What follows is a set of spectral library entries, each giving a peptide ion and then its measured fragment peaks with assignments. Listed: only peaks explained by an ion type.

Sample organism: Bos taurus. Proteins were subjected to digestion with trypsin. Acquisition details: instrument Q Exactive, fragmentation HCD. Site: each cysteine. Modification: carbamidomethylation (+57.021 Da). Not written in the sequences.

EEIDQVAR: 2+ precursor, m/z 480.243
158.093 <4%> [y1-NH3],
175.119 <30%> [y1],
201.123 <6%> [internal-ID-CO],
229.116 <11%> [internal-ID],
231.097 <19%> [a2],
241.081 <16%> [b2-H2O],
244.092 <8%> [internal-DQ],
246.156 <32%> [y2],
259.092 <18%> [b2],
286.146 <3%> [y5-NH3²⁺],
345.224 <28%> [y3],
351.201 <3%> [y6²⁺],
354.166 <7%> [b3-H2O],
357.177 <6%> [internal-IDQ],
455.274 <3%> [y4-H2O],
456.256 <11%> [y4-NH3],
469.191 <7%> [b4-H2O],
473.283 <45%> [y4],
486.223 <3%> [internal-EIDQ],
570.297 <4%> [y5-H2O],
571.283 <11%> [y5-NH3],
588.310 <100%> [y5],
701.398 <45%> [y6],
830.436 <5%> [y7]
P(correct): 99%